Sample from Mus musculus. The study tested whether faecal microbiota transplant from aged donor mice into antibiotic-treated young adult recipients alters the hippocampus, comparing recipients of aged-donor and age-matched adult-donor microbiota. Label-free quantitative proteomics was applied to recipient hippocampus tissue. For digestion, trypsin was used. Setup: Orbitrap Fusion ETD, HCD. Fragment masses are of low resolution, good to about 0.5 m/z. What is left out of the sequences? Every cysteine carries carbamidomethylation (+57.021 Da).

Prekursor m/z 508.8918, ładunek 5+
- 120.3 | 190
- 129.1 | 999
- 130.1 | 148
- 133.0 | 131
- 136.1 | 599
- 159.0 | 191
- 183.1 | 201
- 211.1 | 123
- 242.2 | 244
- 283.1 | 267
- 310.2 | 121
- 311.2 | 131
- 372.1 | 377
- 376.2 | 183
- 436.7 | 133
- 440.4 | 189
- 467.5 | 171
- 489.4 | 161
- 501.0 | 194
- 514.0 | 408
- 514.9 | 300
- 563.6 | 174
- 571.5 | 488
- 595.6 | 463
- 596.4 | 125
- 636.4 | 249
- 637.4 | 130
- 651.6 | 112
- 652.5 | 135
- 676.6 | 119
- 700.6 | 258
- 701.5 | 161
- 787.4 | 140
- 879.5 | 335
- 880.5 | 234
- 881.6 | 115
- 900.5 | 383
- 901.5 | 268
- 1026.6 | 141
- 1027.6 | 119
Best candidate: LKPGLEKDFLPLYFGWFLTKK (99%)
Modifications: none | Mass error: -0.7 ppm | Residues the ladder does not order: L1-K2, P3-L10, P11-L12, G15-W16, T19-K21
Peak labels:
376.2: y3
489.4: y4
636.4: y5
879.5: y7
440.4: y7(2+)
1026.6: y8
514.0: y8(2+)
595.6: y9(2+)
700.6: y11(2+)
467.5: y11(3+)
242.2: b2
571.5: b10(2+)
676.6: b12(2+)
129.1: y1-H2O
136.1: imm. Y
159.0: imm. W
637.4: y5 isotope
880.5: y7 isotope